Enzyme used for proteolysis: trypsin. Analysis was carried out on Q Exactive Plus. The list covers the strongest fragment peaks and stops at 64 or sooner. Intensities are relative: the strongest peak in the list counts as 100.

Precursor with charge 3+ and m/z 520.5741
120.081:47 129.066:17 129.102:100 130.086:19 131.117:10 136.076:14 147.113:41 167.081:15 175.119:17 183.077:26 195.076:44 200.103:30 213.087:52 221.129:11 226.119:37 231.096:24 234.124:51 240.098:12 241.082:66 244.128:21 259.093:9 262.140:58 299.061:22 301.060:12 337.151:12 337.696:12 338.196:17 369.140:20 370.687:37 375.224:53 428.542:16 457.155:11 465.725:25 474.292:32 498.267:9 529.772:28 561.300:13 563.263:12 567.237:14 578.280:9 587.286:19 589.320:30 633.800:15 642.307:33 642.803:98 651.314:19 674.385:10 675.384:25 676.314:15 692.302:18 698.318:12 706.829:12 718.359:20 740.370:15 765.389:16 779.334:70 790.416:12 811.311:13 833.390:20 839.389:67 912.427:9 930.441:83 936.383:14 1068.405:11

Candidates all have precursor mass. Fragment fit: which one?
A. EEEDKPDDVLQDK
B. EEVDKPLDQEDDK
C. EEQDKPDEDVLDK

Choose C, EEQDKPDEDVLDK.

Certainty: 0.99
What each peak is:
y1-H2O 129.102
y11-NH3 2+ 642.803
y8 930.441
b2-H2O 241.082
y2 262.140
y3 375.224
int(PD) 213.087
y1 147.113
y11-H2O 2+ 642.307
y4 474.292
y5 589.320
y9 2+ 529.772
y8 2+ 465.725
a2 231.096
y2-H2O 244.128
b3-H2O 369.140
y7 833.390
y6 718.359
y10 2+ 587.286
y11 2+ 651.314
y1-NH3 130.086
y12-H2O 2+ 706.829
int(PDED) 457.155
b9-H2O 1068.405
y8-H2O 912.427
b2 259.093
y10-H2O 2+ 578.280